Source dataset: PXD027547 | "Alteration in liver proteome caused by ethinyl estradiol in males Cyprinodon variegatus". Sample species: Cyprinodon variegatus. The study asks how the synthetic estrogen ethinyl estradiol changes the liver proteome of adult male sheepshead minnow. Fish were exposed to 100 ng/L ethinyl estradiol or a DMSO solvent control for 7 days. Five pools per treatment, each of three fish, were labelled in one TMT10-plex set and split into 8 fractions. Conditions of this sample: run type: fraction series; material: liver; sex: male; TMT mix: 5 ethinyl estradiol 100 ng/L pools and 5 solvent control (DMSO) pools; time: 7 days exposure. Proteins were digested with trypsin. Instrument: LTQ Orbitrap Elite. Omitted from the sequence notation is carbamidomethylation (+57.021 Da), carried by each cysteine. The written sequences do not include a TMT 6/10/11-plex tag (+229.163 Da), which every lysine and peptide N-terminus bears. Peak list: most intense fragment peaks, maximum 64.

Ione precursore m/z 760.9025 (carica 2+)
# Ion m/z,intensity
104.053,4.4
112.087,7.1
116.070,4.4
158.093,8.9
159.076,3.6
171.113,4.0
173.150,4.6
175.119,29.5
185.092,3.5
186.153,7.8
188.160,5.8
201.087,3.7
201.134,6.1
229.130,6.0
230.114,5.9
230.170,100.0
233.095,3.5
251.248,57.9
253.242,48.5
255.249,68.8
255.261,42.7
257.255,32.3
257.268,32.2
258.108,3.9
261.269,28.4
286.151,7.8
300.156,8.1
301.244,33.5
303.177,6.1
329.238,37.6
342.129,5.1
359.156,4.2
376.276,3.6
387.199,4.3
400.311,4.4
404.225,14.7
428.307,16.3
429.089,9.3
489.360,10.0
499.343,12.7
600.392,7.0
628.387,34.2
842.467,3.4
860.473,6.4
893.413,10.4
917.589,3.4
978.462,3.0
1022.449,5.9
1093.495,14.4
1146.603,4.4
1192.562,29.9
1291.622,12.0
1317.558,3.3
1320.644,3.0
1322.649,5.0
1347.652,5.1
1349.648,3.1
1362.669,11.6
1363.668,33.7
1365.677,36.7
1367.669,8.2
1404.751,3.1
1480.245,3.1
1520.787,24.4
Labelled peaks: 175.119 = y1; 303.177 = y3; 404.225 = y4; 893.413 = y8; 1022.449 = y9; 1093.495 = y10; 1192.562 = y11; 329.238 = b1; 428.307 = b2; 499.343 = b3; 628.387 = b4; 860.473 = b6; 158.093 = y1-NH3; 229.130 = y2-NH3; 286.151 = y3-NH3; 387.199 = y4-NH3; 842.467 = b6-H2O; 301.244 = a1; 400.311 = a2; 600.392 = a4; 1520.787 = precursor; 230.114 = internal TGA; 300.156 = internal VAE; 359.156 = internal TQE; 104.053 = immonium M; 112.087 = immonium R-NH3; 230.170 = cleaved tag
Assignment: VVAEMTQETGAR
Match confidence: 99%
Modifications: only the fixed ones; Calculated mass: 1519.7867 Da; Precursor error: +2.4 ppm; Cleavages seen: 8 of 11; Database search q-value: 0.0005; Protein match: Vigilin (A0A3Q2GMX5); Position in protein: 245-256; Observed mass: 1519.790 Da; Order taken from the database: M5-T6, Q7-E8, G10-A11